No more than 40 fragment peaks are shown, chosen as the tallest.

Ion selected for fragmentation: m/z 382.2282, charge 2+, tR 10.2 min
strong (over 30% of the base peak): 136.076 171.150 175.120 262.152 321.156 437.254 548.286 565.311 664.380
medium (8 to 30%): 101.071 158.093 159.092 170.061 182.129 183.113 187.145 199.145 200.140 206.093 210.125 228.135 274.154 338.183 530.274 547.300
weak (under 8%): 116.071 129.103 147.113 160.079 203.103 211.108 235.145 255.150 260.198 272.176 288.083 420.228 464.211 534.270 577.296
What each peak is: 175.120: y1 | 437.254: y3 | 321.156: y2-NH3 | 136.076: immonium Y | 664.380: y6 | 338.183: y2 | 200.140: a3 | 228.135: b3 | 158.093: y1-NH3 | 210.125: b3-H2O | 129.103: a2 | 420.228: y3-NH3
Peptide call: VGAVVYR
ID confidence: high, 90%
Molecular formula: C35H58N10O9; Calculated mass: 762.4388 Da; Precursor error: +4.0 ppm; Cleavages seen: 5 of 6; Precursor neutral mass: 762.442 Da; Specificity: one end was not made by the enzyme

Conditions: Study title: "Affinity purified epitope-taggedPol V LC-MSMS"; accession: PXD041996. Biological source: Arabidopsis thaliana. Experimental condition: strain: T87 cell line; material: cultured cells; genotype: stably expressing 3xFLAG-10xHis-NRPE1 and GFP; extract: anti-FLAG affinity purified Pol V complex; medium: JPL3 medium. Protease for the digest: trypsin. For these measurements the instrument was Q Exactive and fragmentation was done by HCD.